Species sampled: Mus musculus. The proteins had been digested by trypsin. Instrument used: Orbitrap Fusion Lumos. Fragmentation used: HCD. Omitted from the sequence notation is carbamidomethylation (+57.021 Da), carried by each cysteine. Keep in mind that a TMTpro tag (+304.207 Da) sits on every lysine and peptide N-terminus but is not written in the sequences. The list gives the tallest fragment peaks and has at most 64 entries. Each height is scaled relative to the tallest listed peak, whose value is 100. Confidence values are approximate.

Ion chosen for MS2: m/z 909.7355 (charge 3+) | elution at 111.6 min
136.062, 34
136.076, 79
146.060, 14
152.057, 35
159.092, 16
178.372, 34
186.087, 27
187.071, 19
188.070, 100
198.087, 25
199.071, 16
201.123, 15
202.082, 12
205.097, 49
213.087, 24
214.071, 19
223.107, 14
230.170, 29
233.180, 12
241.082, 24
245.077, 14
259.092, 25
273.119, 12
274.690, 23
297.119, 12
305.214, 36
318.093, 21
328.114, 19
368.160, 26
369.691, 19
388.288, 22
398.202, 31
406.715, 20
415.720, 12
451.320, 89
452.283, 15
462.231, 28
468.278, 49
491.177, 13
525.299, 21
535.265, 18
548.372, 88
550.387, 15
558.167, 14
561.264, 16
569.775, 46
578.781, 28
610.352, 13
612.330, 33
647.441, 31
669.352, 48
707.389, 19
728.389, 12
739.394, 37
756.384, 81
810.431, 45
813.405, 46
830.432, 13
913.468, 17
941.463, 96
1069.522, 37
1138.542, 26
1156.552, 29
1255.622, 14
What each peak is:
* 205.10 = y1 +W
* 368.16 = y2 +Y
* 468.28 = b1 +Y
* 525.30 = b2 +G
* 612.33 = b3 +S
* 669.35 = b4 +G
* 756.38 = b5 +S
* 813.41 = b6 +G
* 941.46 = b7 +Q
* 1069.52 = b8 +Q
* 1156.55 = b9 +S
* 1255.62 = b10 +V
* 1138.54 = b9-H2O
* 728.39 = a5
* 913.47 = a7
* 202.08 = internal GSG
* 273.12 = internal SGQ
* 318.09 = internal SDD
* 136.08 = immonium Y
* 159.09 = immonium W
* 305.21 = cleaved tag
Possible peptides:
  YGSGSGQQSVTGVEESDDANSYW (99%)
PTMs: only the fixed ones
Elemental formula: C109[13C]7H168N28[15N]2O46
Precursor mass error: -2.1 ppm
Measured neutral mass: 2726.185 Da
Termini: one end was not made by the enzyme
Order not fixed by the main ion series: T11-S21